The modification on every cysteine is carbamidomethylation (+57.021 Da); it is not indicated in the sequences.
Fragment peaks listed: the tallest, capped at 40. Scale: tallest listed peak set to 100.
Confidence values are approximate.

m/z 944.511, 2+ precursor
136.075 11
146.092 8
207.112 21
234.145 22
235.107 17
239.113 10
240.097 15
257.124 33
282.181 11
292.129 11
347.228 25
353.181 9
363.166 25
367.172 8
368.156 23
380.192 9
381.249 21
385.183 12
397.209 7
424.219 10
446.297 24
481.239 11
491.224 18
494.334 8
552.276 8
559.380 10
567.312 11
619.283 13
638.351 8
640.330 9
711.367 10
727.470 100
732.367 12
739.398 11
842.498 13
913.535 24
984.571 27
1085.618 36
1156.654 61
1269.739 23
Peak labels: 234.145 y2 +SK, 347.228 y3 +I, 446.297 y4 +V, 559.380 y5 +L, 727.470 y7 +PA, 842.498 y8 +D, 913.535 y9 +A, 984.571 y10 +A, 1085.618 y11 +T, 1156.654 y12 +A, 1269.739 y13 +L, 235.107 b2 +AY, 363.166 b3 +Q, 491.224 b4 +Q, 619.283 b5 +Q, 732.367 b6 +L, 207.112 a2, 257.124 internal-QQ, 282.181 internal-PAL, 292.129 internal-YQ, 381.249 internal-PALV, 385.183 internal-QQQ, 397.209 internal-DPAL, 494.334 internal-PALVI, 136.075 immonium Y
Match: AYQQQLATAADPALVISK
Probability correct: 0.99
Could also be: none
Elemental formula: C84H138N22O27; Theoretical neutral mass: 1887.0102 Da; Bonds covered: 14 of 17; Neutral mass: 1887.007 Da; Peptide ends: one end was not made by the enzyme; Stretches of unproven order: A1-Y2, P12-A13, S17-K18

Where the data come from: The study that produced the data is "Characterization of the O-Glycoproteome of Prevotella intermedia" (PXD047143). The sample was obtained from Prevotella intermedia ATCC 25611 = DSM 20706. Sample details: strain: ATCC 25611. The digesting enzyme was trypsin. The data come from Orbitrap Fusion Lumos.